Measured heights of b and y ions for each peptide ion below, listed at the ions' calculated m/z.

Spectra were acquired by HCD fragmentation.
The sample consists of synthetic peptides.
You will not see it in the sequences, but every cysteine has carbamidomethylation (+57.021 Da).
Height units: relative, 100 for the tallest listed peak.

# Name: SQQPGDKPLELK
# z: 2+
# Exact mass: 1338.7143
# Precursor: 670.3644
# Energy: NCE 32
147.113 ... 10% y1+
216.098 ... 62% b2+
260.197 ... 16% y2+
344.156 ... 21% b3+
389.239 ... 2% y3+
498.790 ... 13% y9++
562.819 ... 2% y10++
599.376 ... 24% y5+
727.471 ... 14% y6+
842.498 ... 2% y7+
899.520 ... 7% y8+
996.572 ... 100% y9+
1080.532 ... 5% b10+
1124.631 ... 3% y10+
1193.616 ... 2% b11+
$$$$

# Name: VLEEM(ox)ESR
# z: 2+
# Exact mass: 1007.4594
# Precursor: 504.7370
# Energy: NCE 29
175.119 ... 3% y1+
213.160 ... 37% b2+
262.151 ... 7% y2+
269.618 ... 2% y4++
342.202 ... 4% b3+
391.194 ... 6% y3+
398.661 ... 3% y6++
455.203 ... 19% y7++
538.229 ... 10% y4+
667.272 ... 28% y5+
796.314 ... 100% y6+
909.398 ... 21% y7+
$$$$

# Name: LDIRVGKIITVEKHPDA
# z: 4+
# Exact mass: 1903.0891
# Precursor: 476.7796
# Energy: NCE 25
205.082 ... 2% y2+
229.118 ... 9% b2+
284.148 ... 2% y5++
302.135 ... 27% y3+
348.669 ... 2% y6++
370.573 ... 2% b10+++
374.877 ... 1% y10+++
391.748 ... 4% b7++
398.203 ... 2% y7++
439.194 ... 2% y4+
448.290 ... 6% b8++
448.727 ... 3% y8++
504.832 ... 3% b9++
505.269 ... 5% y9++
521.639 ... 2% y14+++
534.995 ... 20% b14+++
555.356 ... 6% b10++
559.333 ... 57% y15+++
561.811 ... 4% y10++
567.289 ... 5% y5+
597.676 ... 100% y16+++
605.688 ... 7% b16+++
654.393 ... 3% b6+
669.411 ... 4% b12++
696.331 ... 9% y6+
733.459 ... 4% b13++
782.488 ... 4% b7+
795.400 ... 2% y7+
896.447 ... 4% y8+
$$$$

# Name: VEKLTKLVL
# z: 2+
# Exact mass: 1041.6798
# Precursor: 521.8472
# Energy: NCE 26
132.102 ... 13% y1+
229.118 ... 43% b2+
231.170 ... 27% y2+
344.254 ... 2% y3+
357.213 ... 7% b3+
406.766 ... 14% b7++
407.792 ... 78% y7++
456.300 ... 100% b8++
470.297 ... 18% b4+
472.313 ... 27% y8++
571.345 ... 11% b5+
573.397 ... 28% y5+
686.481 ... 37% y6+
699.440 ... 12% b6+
812.524 ... 49% b7+
814.576 ... 53% y7+
911.592 ... 15% b8+
943.619 ... 6% y8+
$$$$

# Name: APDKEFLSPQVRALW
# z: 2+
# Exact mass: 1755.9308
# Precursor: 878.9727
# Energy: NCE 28
169.097 ... 10% b2+
205.097 ... 35% y1+
284.124 ... 15% b3+
318.181 ... 2% y2+
412.219 ... 36% b4+
541.262 ... 38% b5+
545.319 ... 16% y4+
644.388 ... 5% y5+
684.867 ... 10% b12++
688.330 ... 29% b6+
720.386 ... 19% b13++
737.414 ... 30% y12++
772.446 ... 3% y6+
776.928 ... 100% b14++
794.928 ... 11% y13++
801.414 ... 51% b7+
843.454 ... 30% y14++
869.499 ... 92% y7+
888.446 ... 38% b8+
956.531 ... 87% y8+
1069.615 ... 43% y9+
1113.557 ... 3% b10+
1212.626 ... 5% b11+
1216.684 ... 52% y10+
1345.726 ... 29% y11+
1473.821 ... 2% y12+
1588.848 ... 7% y13+
$$$$

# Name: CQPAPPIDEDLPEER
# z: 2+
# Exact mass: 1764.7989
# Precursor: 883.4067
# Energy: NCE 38
175.119 ... 25% y1+
289.096 ... 90% b2+
304.162 ... 36% y2+
386.149 ... 21% b3+
457.186 ... 4% b4+
530.257 ... 38% y4+
606.791 ... 13% y10++
643.341 ... 100% y5+
655.317 ... 82% y11++
758.368 ... 15% y6+
887.411 ... 36% y7+
1002.437 ... 35% y8+
1115.521 ... 14% y9+
1212.574 ... 42% y10+
1309.627 ... 59% y11+
1380.664 ... 5% y12+
1477.717 ... 29% y13+
$$$$

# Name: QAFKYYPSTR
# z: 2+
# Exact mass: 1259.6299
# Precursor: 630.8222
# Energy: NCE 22
175.119 ... 9% y1+
200.103 ... 31% b2+
276.167 ... 26% y2+
347.171 ... 41% b3+
363.199 ... 4% y3+
457.740 ... 6% y7++
460.251 ... 60% y4+
475.266 ... 13% b4+
531.274 ... 68% y8++
566.793 ... 23% y9++
623.315 ... 87% y5+
638.330 ... 18% b5+
786.378 ... 100% y6+
801.393 ... 14% b6+
914.473 ... 38% y7+
1061.542 ... 30% y8+
1086.526 ... 3% b9+
1132.579 ... 2% y9+
$$$$

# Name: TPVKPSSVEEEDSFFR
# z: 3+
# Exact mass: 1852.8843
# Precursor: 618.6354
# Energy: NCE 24
175.119 ... 18% y1+
199.108 ... 17% b2+
278.648 ... 2% y4++
298.176 ... 11% b3+
322.187 ... 36% y2+
336.161 ... 2% y5++
349.198 ... 4% b7++
398.732 ... 26% b8++
400.682 ... 7% y6++
426.271 ... 9% b4+
463.253 ... 73% b9++
465.204 ... 12% y7++
469.256 ... 33% y3+
527.774 ... 70% b10++
529.725 ... 11% y8++
556.288 ... 57% y4+
592.296 ... 37% b11++
610.356 ... 4% b6+
649.809 ... 32% b12++
671.315 ... 100% y5+
693.325 ... 7% b13++
697.388 ... 27% b7+
714.818 ... 12% y12++
766.859 ... 2% b14++
778.865 ... 11% y13++
796.456 ... 50% b8+
800.357 ... 80% y6+
828.399 ... 23% y14++
876.926 ... 11% y15++
925.499 ... 32% b9+
929.400 ... 73% y7+
1054.542 ... 11% b10+
1058.443 ... 39% y8+
1428.628 ... 2% y12+
$$$$

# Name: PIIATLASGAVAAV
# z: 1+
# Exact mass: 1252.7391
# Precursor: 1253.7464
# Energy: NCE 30
211.144 ... 74% b2+
324.228 ... 100% b3+
395.265 ... 89% b4+
496.313 ... 97% b5+
609.397 ... 73% b6+
680.434 ... 67% b7+
767.466 ... 36% b8+
824.488 ... 41% b9+
859.488 ... 10% y10+
895.525 ... 80% b10+
994.593 ... 33% b11+
1065.630 ... 13% b12+
$$$$